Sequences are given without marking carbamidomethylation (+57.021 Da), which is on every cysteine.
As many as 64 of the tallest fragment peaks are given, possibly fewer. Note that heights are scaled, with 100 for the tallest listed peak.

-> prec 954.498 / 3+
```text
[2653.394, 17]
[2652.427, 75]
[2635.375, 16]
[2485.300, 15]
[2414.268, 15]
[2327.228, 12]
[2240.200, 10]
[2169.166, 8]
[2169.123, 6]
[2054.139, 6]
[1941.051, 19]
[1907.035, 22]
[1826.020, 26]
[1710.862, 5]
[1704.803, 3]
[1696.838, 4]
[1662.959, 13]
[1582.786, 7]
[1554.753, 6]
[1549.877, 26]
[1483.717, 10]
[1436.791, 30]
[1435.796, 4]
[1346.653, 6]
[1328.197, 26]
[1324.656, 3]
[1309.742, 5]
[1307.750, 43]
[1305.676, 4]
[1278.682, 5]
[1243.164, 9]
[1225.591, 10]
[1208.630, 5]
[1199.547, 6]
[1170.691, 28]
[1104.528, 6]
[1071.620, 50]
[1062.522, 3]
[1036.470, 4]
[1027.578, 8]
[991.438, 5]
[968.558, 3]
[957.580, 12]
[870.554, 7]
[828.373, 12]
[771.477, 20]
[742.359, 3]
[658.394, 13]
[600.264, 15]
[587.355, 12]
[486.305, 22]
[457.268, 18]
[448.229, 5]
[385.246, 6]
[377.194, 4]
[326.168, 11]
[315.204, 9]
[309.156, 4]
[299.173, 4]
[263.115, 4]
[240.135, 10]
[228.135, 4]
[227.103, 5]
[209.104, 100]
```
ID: AHPAASSADIDYLLEHVNSVLATPLTR
Certainty: 99%
Mods: none
Molecular formula: C126H201N35O41
Matched intensity: 65%
Bonds covered: 21 of 26
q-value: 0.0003
Organism: Streptomyces rimosus
Neutral mass: 2860.472 Da
Order not fixed by the main ion series: A1-H2, S19-V20, P24-R27
Annotated peaks:
209.104 b2
240.135 int. PAA
377.194 b4
385.246 int. VLAT
448.229 b5
486.305 y4
587.355 y5
658.394 y6
771.477 y7
957.580 y9
1027.578 y18²⁺
1036.470 b11
1071.620 y10
1170.691 y11
1199.547 b12
1243.164 y23²⁺
1278.682 y24²⁺
1307.750 y12
1436.791 y13
1549.877 y14
1554.753 b15
1662.959 y15
1826.020 y16
1941.051 y17
2054.139 y18
2169.166 y19
2240.200 y20
2327.228 y21
2414.268 y22
2485.300 y23
2635.375 y25-H2O
2653.394 y25

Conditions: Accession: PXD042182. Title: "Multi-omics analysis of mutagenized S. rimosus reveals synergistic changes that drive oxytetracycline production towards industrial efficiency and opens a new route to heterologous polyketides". Source species: Streptomyces rimosus subsp. rimosus. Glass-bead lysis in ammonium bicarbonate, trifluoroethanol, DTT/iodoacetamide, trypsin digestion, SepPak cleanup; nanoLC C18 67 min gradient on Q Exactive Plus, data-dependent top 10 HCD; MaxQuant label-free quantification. Enzymatic digestion was performed using trypsin. The peak lists were processed by MaxQuant, which moves fragments of known charge to their 1+ m/z.